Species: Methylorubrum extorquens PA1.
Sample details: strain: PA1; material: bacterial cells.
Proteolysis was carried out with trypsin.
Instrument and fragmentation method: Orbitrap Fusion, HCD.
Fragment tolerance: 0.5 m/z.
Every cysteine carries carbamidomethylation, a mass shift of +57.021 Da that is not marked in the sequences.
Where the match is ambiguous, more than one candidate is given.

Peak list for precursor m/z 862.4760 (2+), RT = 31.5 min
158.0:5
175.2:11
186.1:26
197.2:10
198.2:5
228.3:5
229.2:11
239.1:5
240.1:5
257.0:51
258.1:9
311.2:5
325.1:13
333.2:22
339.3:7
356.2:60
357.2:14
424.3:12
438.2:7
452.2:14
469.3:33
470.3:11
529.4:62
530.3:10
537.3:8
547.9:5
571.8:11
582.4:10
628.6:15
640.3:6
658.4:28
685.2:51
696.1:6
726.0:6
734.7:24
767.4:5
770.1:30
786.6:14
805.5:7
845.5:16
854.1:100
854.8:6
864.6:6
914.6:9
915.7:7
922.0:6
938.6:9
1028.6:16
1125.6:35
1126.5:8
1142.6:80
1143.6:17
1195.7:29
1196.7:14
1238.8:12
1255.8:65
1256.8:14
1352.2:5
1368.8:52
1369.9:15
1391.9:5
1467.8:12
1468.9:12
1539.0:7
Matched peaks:
- y1+, 175.2
- y3+, 333.2
- y5+, 529.4
- y6+, 658.4
- y7+, 786.6
- y8+, 914.6
- y9+, 1028.6
- y10+, 1142.6
- y10++, 571.8
- y11+, 1255.8
- y11++, 628.6
- y12+, 1368.8
- y12++, 685.2
- y13+, 1467.8
- y13++, 734.7
- y14+, 1539.0
- y14++, 770.1
- y15++, 805.5
- b2+, 186.1
- b3+, 257.0
- b4+, 356.2
- b5+, 469.3
- b6+, 582.4
- b9+, 938.6
- b11+, 1195.7
- b13+, 1391.9
- y6-H2O+, 640.3
- y10-NH3+, 1125.6
- b3-H2O+, 239.1
- b4-NH3+, 339.3
- b5-NH3+, 452.2
- a3+, 229.2
- b4+ isotope, 357.2
- b5+ isotope, 470.3
- y5+ isotope, 530.3
- y10-NH3+ isotope, 1126.5
- y10+ isotope, 1143.6
- b11+ isotope, 1196.7
- y11+ isotope, 1256.8
- y12+ isotope, 1369.9
- y13+ isotope, 1468.9
Peptide candidates: {"NAAVLINNQKEPVGTR": "99%"}
Modifications: none; Explained intensity: 78%; Source protein: Large ribosomal subunit protein uL14 (rplN, A9W4T0); Observed mass: 1722.937 Da